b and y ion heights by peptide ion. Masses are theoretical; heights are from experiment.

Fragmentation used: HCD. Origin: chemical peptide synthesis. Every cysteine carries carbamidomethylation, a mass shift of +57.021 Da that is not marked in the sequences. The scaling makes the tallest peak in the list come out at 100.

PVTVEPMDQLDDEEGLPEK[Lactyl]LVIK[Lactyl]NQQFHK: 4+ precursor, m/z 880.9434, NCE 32
147.113[13] [y1];
197.128[21] [b2];
284.172[17] [y2];
298.176[32] [b3];
397.245[5] [b4];
401.204[1] [y6++];
431.240[16] [y3];
526.287[100] [b5];
557.804[5] [y8++];
559.299[4] [y4];
584.993[18] [y13+++];
607.338[10] [y9++];
623.340[9] [b6];
663.880[3] [y10++];
687.357[6] [y5];
754.380[31] [b7];
763.938[18] [y11++];
801.400[25] [y6];
828.459[3] [y12++];
869.407[24] [b8];
876.986[96] [y13++];
933.528[21] [y14++];
962.039[17] [y15++];
997.466[36] [b9];
999.162[9] [y24+++];
1001.516[22] [y7];
1026.560[10] [y16++];
1091.081[7] [y17++];
1114.600[25] [y8];
1148.595[16] [y18++];
1206.108[24] [y19++];
1213.669[29] [y9];
1225.577[2] [b11];
1262.650[20] [y20++];
1326.753[21] [y10];
1340.604[9] [b12];
1526.869[3] [y11];
1752.964[6] [y13]

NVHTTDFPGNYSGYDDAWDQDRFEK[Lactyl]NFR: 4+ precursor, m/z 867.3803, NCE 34
175.119[38] [y1];
214.119[6] [b2];
351.178[17] [b3];
534.783[26] [y7++];
636.346[8] [y4];
656.326[54] [y9++];
668.300[39] [b6];
713.839[21] [y10++];
806.879[10] [y11++];
815.368[74] [b7];
842.397[70] [y12++];
884.718[8] [y21+++];
899.911[48] [y13++];
957.424[33] [y14++];
969.442[11] [b9];
1038.956[26] [y15++];
1039.448[33] [y25+++];
1067.467[86] [y16++];
1083.485[25] [b10];
1110.983[100] [y17++];
1192.514[12] [y18++];
1246.549[9] [b11];
1278.028[20] [b22++];
1278.047[20] [y20++]

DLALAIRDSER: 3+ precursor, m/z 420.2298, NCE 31
175.119[13] [y1];
229.118[12] [b2];
300.155[4] [b3];
304.162[1] [y2];
331.664[2] [y5++];
388.206[5] [y6++];
391.194[5] [y3];
423.725[12] [y7++];
480.267[34] [y8++];
484.277[1] [b5];
506.221[1] [y4];
515.786[100] [y9++];
572.328[1] [y10++]

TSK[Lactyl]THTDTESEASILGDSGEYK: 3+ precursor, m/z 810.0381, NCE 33
147.113[17] [y1];
189.087[11] [b2];
310.176[34] [y2];
496.240[9] [y4];
580.757[9] [b10++];
583.272[30] [y5];
645.278[16] [b11++];
698.299[13] [y6];
724.313[7] [b13++];
755.321[100] [y7];
843.384[12] [b7];
868.405[87] [y8];
944.432[7] [b8];
981.489[8] [y9];
1068.521[23] [y10];
1073.475[21] [b9];
1139.558[9] [y11];
1160.507[17] [b10];
1289.549[11] [b11];
1360.586[8] [b12];
1447.618[8] [b13]

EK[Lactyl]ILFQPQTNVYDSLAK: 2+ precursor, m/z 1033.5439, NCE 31
147.113[8] [y1];
218.150[6] [y2];
330.166[63] [b2];
331.234[2] [y3];
418.266[6] [y4];
443.250[55] [b3];
533.293[4] [y5];
556.334[20] [b4];
618.317[5] [y11++];
685.869[1] [b11++];
696.356[13] [y6];
703.403[10] [b5];
795.425[3] [y7];
831.461[7] [b6];
909.468[5] [y8];
1010.515[6] [y9];
1138.574[4] [y10];
1235.627[100] [y11];
1363.685[18] [y12];
1370.731[1] [b11];
1510.754[22] [y13];
1623.838[12] [y14];
1736.922[2] [y15]

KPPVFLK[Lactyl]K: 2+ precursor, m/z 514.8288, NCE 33
147.113[13] [y1];
226.155[14] [b2];
347.229[14] [y2];
402.255[23] [y6++];
450.781[100] [y7++];
460.313[10] [y3];
607.381[17] [y4];
682.429[3] [b6];
706.450[6] [y5];
803.503[73] [y6];
882.545[5] [b7];
900.555[36] [y7]

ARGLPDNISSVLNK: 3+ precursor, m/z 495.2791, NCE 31
147.113[39] [y1];
237.158[4] [y4++];
248.156[25] [b5++];
261.156[30] [y2];
285.167[28] [b3];
305.669[1] [b6++];
362.690[9] [b7++];
374.240[22] [y3];
398.251[27] [b4];
419.233[18] [b8++];
462.749[1] [b9++];
506.265[4] [b10++];
560.340[29] [y5];
600.335[1] [y11++];
610.331[28] [b6];
612.341[1] [b12++];
647.372[61] [y6];
724.374[100] [b7];
760.456[5] [y7];
837.458[16] [b8]

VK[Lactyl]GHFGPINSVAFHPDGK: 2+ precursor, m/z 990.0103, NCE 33
204.134[30] [y2];
300.192[11] [b2];
319.161[14] [y3];
357.213[12] [b3];
416.214[100] [y4];
494.272[44] [b4];
553.273[29] [y5];
555.291[6] [b10++];
641.333[32] [y12++];
641.341[32] [b5];
698.362[19] [b6];
700.341[7] [y6];
771.378[16] [y7];
811.907[7] [y15++];
840.418[9] [y16++];
888.447[7] [b16++];
908.499[7] [b8];
1022.542[8] [b9];
1071.522[18] [y10];
1109.574[9] [b10];
1208.642[5] [b11];
1279.679[13] [b12];
1281.659[18] [y12];
1338.680[37] [y13];
1426.748[22] [b13];
1485.749[26] [y14];
1563.807[15] [b14]

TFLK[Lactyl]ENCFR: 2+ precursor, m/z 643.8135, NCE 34
175.119[45] [y1];
249.123[100] [b2];
322.187[14] [y2];
362.207[8] [b3];
562.324[4] [b4]

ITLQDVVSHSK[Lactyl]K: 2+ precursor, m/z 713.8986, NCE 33
147.113[31] [y1];
215.139[61] [b2];
328.223[3] [b3];
347.229[14] [y2];
434.261[26] [y3];
456.282[4] [b4];
550.291[17] [y9++];
571.309[33] [b5];
571.320[33] [y4];
606.833[38] [y10++];
657.357[24] [y11++];
658.352[60] [y5];
670.377[5] [b6];
757.420[61] [y6];
856.477[39] [b8];
856.489[39] [y7];
971.516[100] [y8];
1099.574[50] [y9];
1212.658[39] [y10];
1313.706[9] [y11]

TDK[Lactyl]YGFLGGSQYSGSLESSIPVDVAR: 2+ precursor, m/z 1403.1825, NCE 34
175.119[13] [y1];
246.156[9] [y2];
345.224[27] [y3];
417.198[25] [b3];
460.251[8] [y4];
637.283[6] [b5];
656.373[100] [y6];
856.489[5] [y8];
943.521[15] [y9];
1072.563[11] [y10];
1185.647[9] [y11];
1329.701[11] [y13];
1416.733[20] [y14];
1579.796[8] [y15];
1851.908[5] [y18];
1908.930[11] [y19]

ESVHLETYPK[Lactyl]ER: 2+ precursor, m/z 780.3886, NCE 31
175.119[100] [y1];
217.082[13] [b2];
304.162[5] [y2];
316.150[8] [b3];
453.209[28] [b4];
480.227[3] [b8++];
504.278[1] [y3];
566.293[10] [b5];
601.330[15] [y4];
622.817[77] [y9++];
672.351[8] [y10++];
695.336[3] [b6];
796.384[4] [b7];
865.441[11] [y6];
994.484[37] [y7];
1107.568[28] [y8];
1244.627[9] [y9];
1256.616[2] [b10];
1385.658[2] [b11]

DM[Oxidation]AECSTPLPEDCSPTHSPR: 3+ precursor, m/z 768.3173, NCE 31
175.119[34] [y1];
263.070[100] [b2];
272.172[26] [y2];
334.107[51] [b3];
347.685[1] [y6++];
359.204[38] [y3];
463.149[2] [b4];
597.310[4] [y5];
641.778[7] [y11++];
694.363[49] [y6];
781.395[14] [y7];
797.370[92] [y14++]

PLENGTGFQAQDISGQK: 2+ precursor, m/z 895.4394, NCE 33
147.113[28] [y1];
211.144[100] [b2];
275.171[9] [y2];
332.193[41] [y3];
340.187[61] [b3];
419.225[96] [y4];
532.309[64] [y5];
647.336[56] [y6];
775.394[36] [y7];
790.371[3] [y15++];
846.432[61] [y8];
974.490[42] [y9];
1121.559[22] [y10];
1178.580[67] [y11];
1279.628[27] [y12];
1336.649[55] [y13]